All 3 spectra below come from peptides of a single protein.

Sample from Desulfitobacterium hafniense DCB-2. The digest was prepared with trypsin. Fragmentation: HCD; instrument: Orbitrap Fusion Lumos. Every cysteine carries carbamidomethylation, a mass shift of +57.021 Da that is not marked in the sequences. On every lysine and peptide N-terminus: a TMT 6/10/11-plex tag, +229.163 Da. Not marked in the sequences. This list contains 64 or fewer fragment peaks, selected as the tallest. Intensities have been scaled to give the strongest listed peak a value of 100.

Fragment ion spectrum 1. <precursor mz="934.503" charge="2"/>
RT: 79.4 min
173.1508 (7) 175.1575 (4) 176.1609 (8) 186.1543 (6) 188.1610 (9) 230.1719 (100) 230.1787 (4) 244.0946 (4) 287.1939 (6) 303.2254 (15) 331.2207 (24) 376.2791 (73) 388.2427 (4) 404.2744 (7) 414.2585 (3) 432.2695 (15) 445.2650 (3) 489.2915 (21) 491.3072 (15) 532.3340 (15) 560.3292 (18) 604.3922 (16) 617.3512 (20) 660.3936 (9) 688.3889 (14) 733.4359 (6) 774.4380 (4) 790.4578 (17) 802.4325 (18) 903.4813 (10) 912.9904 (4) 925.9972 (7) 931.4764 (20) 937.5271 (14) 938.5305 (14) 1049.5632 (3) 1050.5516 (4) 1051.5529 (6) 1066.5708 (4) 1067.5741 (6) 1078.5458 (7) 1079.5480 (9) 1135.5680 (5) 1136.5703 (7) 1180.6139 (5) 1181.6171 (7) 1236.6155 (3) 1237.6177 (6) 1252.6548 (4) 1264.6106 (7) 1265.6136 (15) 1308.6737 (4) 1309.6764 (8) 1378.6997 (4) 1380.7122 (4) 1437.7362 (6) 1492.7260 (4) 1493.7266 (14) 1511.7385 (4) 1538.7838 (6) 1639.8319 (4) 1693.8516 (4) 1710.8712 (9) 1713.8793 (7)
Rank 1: TTGAGANEFGELDK
Chance of being right: 0.99
Fragment assignments: 376.2791 is y1; 491.3072 is y2; 604.3922 is y3; 733.4359 is y4; 790.4578 is y5; 937.5271 is y6; 1066.5708 is y7; 1180.6139 is y8; 1308.6737 is y10; 331.2207 is b1; 432.2695 is b2; 489.2915 is b3; 560.3292 is b4; 617.3512 is b5; 688.3889 is b6; 802.4325 is b7; 931.4764 is b8; 1078.5458 is b9; 1135.5680 is b10; 1264.6106 is b11; 1492.7260 is b13; 414.2585 is b2-18; 303.2254 is a1; 404.2744 is a2; 532.3340 is a4; 660.3936 is a6; 774.4380 is a7; 903.4813 is a8; 1050.5516 is a9; 1236.6155 is a11; 925.9972 is prec-17^2+; 244.0946 is int. NE; 230.1719 is tag ion; 938.5305 is y6 13C; 1079.5480 is b9 13C

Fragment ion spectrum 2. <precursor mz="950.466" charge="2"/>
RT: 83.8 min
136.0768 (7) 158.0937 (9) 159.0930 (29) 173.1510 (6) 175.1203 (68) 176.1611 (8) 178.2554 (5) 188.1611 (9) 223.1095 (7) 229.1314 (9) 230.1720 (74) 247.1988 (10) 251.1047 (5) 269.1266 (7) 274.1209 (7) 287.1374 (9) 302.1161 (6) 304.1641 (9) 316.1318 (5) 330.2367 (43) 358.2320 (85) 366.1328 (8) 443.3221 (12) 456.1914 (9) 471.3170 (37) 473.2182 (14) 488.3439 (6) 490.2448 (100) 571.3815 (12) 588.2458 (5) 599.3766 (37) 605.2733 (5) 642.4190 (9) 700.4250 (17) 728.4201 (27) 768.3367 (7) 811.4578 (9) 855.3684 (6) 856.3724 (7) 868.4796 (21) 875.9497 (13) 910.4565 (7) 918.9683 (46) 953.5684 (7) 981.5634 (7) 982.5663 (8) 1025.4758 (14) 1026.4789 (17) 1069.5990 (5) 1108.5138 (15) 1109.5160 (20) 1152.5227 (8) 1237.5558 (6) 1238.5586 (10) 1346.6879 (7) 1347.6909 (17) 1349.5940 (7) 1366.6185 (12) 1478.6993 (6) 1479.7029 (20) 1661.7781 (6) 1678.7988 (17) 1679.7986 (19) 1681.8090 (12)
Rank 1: QLQEM(ox)GISYDWER
Chance of being right: 0.99
Fragment assignments: 175.1203 is y1; 304.1641 is y2; 490.2448 is y3; 605.2733 is y4; 768.3367 is y5; 855.3684 is y6; 1025.4758 is y8; 358.2320 is b1; 471.3170 is b2; 599.3766 is b3; 728.4201 is b4; 158.0937 is y1-17; 287.1374 is y2-17; 473.2182 is y3-17; 588.2458 is y4-17; 1108.5138 is y9-64; 1237.5558 is y10-64; 1478.6993 is y12-64; 811.4578 is b5-64; 868.4796 is b6-64; 981.5634 is b7-64; 1346.6879 is b10-64; 330.2367 is a1; 443.3221 is a2; 571.3815 is a3; 700.4250 is a4; 223.1095 is int. SY-28; 251.1047 is int. SY; 274.1209 is int. DW-28; 302.1161 is int. DW; 316.1318 is int. WE; 366.1328 is int. SYD; 136.0768 is imm. Y; 159.0930 is imm. W; 230.1720 is tag ion; 982.5663 is b7-64 13C; 1026.4789 is y8 13C; 1109.5160 is y9-64 13C

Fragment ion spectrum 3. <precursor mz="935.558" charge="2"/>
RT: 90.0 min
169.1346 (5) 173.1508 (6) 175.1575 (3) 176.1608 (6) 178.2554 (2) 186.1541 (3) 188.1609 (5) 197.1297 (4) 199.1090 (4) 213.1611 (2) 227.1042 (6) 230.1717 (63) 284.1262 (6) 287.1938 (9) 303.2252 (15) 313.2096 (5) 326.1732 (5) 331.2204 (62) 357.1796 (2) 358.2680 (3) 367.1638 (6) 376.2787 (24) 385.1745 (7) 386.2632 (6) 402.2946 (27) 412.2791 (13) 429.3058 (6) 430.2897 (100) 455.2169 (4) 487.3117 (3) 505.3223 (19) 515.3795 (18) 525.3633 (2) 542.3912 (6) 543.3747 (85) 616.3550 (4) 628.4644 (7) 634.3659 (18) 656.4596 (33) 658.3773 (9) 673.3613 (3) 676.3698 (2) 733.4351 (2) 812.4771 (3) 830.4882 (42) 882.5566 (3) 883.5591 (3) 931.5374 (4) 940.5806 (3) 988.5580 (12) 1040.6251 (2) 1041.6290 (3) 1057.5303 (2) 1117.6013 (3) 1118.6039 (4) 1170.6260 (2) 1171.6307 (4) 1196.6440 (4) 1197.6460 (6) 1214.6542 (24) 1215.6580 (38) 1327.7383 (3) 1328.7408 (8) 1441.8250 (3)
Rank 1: TVILPEGTPVEEK
Chance of being right: 0.99
Fragment assignments: 376.2787 is y1; 505.3223 is y2; 634.3659 is y3; 733.4351 is y4; 830.4882 is y5; 931.5374 is y6; 988.5580 is y7; 1117.6013 is y8; 1214.6542 is y9; 1327.7383 is y10; 331.2204 is b1; 430.2897 is b2; 543.3747 is b3; 656.4596 is b4; 882.5566 is b6; 1040.6251 is b8; 358.2680 is y1-18; 487.3117 is y2-18; 616.3550 is y3-18; 812.4771 is y5-18; 1196.6440 is y9-18; 412.2791 is b2-18; 525.3633 is b3-18; 303.2252 is a1; 402.2946 is a2; 515.3795 is a3; 628.4644 is a4; 169.1346 is int. PV-28; 197.1297 is int. PV; 199.1090 is int. TP; 213.1611 is int. VI; 227.1042 is int. PE; 284.1262 is int. PEG; 326.1732 is int. PVE; 385.1745 is int. PEGT; 455.2169 is int. PVEE; 230.1717 is tag ion; 883.5591 is b6 13C; 1118.6039 is y8 13C; 1197.6460 is y9-18 13C

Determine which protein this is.
Leucine--tRNA ligase (leuS, B8FUR3).

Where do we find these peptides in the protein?
QLQEMGISYDWER (111-123), TVILPEGTPVEEK (361-373), TTGAGANEFGELDK (650-663).

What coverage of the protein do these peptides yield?
Together they cover 40 out of 827 residues (5%).